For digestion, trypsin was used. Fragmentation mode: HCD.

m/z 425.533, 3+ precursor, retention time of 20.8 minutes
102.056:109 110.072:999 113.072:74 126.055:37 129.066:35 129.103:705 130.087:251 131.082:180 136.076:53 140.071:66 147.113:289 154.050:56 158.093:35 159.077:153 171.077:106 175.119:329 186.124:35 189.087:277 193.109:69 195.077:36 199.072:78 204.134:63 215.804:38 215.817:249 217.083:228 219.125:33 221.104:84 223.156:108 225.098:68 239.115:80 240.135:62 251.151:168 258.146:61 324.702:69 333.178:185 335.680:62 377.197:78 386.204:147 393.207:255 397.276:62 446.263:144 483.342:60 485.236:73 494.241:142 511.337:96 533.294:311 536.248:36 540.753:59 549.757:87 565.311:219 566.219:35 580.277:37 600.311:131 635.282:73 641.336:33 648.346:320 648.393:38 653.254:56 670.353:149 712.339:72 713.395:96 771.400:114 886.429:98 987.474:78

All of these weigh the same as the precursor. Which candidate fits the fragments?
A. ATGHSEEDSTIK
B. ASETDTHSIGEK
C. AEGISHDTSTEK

Candidate B. Count the b and y ions that match: 1 for A, 12 for B and 2 for C.

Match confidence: 99%
Peak assignments:
E immonium: 102.056
H immonium: 110.072
y1-H2O: 129.103
y1-NH3: 130.087
a2: 131.082
y1: 147.113
b2: 159.077
int SE-CO: 189.087
int SE-H2O: 199.072
int SE: 217.083
int TH-H2O: 221.104
int HS: 225.098
int TH: 239.115
y2-H2O: 258.146
y3: 333.178
y6^2: 335.680
y7-H2O^2: 377.197
y7^2: 386.204
y4: 446.263
y9-H2O^2: 485.236
y9^2: 494.241
y5: 533.294
y10-H2O^2: 549.757
y6: 670.353
y7: 771.400
y8: 886.429
y9: 987.474